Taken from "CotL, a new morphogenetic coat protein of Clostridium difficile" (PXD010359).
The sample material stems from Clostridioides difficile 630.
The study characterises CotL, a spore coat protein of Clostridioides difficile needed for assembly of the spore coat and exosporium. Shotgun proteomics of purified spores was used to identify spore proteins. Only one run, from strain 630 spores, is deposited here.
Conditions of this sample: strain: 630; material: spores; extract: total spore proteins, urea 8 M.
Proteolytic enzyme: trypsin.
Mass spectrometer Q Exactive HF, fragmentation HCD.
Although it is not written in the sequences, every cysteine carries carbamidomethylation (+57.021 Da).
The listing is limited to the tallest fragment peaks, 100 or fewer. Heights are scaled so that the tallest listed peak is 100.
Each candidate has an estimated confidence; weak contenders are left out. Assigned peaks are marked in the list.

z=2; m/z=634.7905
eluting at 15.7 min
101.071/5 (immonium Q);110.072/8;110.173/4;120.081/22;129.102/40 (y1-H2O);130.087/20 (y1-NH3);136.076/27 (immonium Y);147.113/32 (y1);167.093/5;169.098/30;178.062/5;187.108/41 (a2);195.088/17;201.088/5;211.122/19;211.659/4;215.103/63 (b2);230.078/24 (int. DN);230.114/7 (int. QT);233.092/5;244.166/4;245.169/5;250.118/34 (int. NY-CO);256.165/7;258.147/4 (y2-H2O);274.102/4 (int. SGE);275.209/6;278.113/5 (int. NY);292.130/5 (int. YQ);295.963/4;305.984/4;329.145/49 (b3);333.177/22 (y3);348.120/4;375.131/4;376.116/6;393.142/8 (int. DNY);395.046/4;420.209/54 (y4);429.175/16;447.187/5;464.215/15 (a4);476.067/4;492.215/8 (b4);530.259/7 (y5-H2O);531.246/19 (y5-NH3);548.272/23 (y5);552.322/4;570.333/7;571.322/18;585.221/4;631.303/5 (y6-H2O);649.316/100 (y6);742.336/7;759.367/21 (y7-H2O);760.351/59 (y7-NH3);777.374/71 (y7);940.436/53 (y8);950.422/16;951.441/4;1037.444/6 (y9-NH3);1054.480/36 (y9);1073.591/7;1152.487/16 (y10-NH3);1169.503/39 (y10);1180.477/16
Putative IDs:
#1 VDNYQTQSGEK (99%)
Mass error: -1.3 ppm
Share of listed intensity explained: 77%
Cleavages seen: 9 of 10
Source protein: Single-stranded DNA-binding protein (ssb1, Q181R6)
Protein's organism: Clostridioides difficile
Precursor neutral mass: 1267.566 Da